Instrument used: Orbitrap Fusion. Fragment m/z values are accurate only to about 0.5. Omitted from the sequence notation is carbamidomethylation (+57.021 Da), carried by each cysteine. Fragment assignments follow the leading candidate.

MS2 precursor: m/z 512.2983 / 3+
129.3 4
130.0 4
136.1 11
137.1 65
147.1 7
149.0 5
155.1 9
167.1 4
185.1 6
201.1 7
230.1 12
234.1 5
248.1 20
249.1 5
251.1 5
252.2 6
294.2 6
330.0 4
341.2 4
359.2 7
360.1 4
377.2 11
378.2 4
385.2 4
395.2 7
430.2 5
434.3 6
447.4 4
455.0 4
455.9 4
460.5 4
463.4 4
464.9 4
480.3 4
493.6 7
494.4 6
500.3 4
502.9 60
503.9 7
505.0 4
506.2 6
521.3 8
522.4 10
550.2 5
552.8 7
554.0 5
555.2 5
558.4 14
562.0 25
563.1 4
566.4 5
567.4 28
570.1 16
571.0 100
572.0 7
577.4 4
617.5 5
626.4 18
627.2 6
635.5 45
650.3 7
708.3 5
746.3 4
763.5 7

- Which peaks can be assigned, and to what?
  137.1 (y_1-H2O), 155.1 (y_1), 248.1 (b_2-H2O), 377.2 (b_3-H2O), 395.2 (b_3), 434.3 (y_3), 521.3 (y_4), 522.4 (y_8²⁺), 562.0 (y_9-H2O²⁺), 571.0 (y_9²⁺), 626.4 (y_10-H2O²⁺), 635.5 (y_10²⁺), 763.5 (y_6)

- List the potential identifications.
  EK(+8.01)EPNR(+10.01)LESLR(+10.01)K(+8.01)
Confidence: confident, 99%
Runners-up: none

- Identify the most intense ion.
  Peak at m/z 571.0, assigned y_9²⁺: the last 9 residues (PNRLESLRK), charge 2+.

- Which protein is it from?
  Kinetochore protein NDC80 homolog (NDC80, O14777), residues 287 to 298.